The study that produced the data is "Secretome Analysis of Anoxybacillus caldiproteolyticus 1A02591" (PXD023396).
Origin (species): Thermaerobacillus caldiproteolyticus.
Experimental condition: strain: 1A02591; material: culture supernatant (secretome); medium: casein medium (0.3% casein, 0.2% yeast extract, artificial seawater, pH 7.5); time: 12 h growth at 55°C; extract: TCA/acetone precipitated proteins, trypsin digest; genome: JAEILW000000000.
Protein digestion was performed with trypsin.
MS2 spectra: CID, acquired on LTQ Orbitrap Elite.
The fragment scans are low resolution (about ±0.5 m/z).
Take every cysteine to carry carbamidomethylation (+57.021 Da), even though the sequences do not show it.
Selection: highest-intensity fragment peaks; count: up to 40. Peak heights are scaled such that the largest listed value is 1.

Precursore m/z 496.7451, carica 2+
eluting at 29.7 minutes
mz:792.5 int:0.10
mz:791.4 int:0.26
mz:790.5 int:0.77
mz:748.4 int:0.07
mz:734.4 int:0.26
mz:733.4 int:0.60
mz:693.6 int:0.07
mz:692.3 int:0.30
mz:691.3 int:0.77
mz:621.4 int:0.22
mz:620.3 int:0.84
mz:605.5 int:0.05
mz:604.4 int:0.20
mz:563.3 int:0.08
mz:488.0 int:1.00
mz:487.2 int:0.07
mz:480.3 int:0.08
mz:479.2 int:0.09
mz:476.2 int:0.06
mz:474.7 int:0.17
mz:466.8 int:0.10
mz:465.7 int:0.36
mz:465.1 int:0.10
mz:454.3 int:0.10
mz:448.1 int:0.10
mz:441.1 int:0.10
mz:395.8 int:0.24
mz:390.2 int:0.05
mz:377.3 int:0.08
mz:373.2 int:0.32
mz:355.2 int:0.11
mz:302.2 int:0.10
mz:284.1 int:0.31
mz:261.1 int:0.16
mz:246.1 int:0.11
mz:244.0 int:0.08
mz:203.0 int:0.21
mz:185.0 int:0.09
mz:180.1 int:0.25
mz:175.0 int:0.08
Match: TTVAGDAMAR
Estimated confidence: high, 99%
Other possibilities: none close
PTMs: none
Molecular formula: C39H69N13O15S
Theoretical neutral mass: 991.4757 Da
Precursor error: -0.0 ppm
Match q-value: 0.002
Protein: Methionine--tRNA ligase (metG, A0A7V9Z9S7)
Location: 26-35
Residues whose order the peaks leave open: A9-R10
Peak labels: 246.1 [y2], 377.3 [y3], 448.1 [y4], 563.3 [y5], 620.3 [y6], 691.3 [y7], 790.5 [y8], 395.8 [y8²⁺], 203.0 [b2], 302.2 [b3], 373.2 [b4], 185.0 [b2-H2O], 284.1 [b3-H2O], 355.2 [b4-H2O], 175.0 [y1 or a2], 488.0 [precursor-H2O²⁺], 621.4 [y6 iso1], 692.3 [y7 iso1], 791.4 [y8 iso1]